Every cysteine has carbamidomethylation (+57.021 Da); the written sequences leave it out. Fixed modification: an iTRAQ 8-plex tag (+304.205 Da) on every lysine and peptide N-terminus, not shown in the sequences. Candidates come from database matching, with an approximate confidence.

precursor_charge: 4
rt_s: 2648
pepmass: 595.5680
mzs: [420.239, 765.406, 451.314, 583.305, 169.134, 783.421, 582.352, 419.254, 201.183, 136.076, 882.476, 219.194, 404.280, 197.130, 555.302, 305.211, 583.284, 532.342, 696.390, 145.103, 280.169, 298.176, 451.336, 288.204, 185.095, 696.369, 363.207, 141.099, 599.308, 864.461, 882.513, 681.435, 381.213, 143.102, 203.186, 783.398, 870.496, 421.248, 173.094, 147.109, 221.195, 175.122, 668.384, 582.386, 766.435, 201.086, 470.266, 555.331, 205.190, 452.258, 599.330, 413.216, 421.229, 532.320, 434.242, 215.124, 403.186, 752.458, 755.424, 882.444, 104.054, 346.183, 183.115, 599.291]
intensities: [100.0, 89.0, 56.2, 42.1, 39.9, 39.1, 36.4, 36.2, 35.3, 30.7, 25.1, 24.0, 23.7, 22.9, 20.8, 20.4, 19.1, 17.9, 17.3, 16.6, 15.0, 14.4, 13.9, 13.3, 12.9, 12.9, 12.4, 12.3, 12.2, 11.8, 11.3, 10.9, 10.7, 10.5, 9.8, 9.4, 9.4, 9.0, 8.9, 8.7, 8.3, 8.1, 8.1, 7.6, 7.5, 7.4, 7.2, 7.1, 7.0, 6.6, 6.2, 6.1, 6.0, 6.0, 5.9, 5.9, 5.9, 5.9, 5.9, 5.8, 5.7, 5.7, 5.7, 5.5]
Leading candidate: DYLSVPVTTAEFAVMK
Posterior probability: 99%
Chemical formula: C95[13C]14H175N23[15N]2O31S
Error: -24.7 ppm
Backbone bonds with an ion: 9 of 15
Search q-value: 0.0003
Order taken from the database: P6-F12
Ions assigned: {"420.239": "b1+", "765.406": "b4-H2O+", "451.314": "y1+", "583.305": "b2+", "169.134": "int(VP-CO)", "783.421": "b4+", "582.352": "y2+", "136.076": "imm Y", "882.476": "b5+", "197.130": "int(VP)", "555.302": "a2+", "305.211": "intact tag", "696.390": "b3+", "298.176": "int(PVT)", "864.461": "b5-H2O+", "882.513": "y5-NH3+", "681.435": "y3+", "173.094": "int(TA)", "668.384": "a3+", "201.086": "int(AE)", "752.458": "y4+", "755.424": "a4+", "104.054": "imm M"}

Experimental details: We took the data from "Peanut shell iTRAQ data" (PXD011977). The material is from Arachis hypogaea. Experimental condition: run type: fraction series; material: shell; extract: high-pH reversed-phase peptide fraction; itraq channels: mixed treatment conditions. The proteins were cleaved with trypsin. Run on TripleTOF 5600.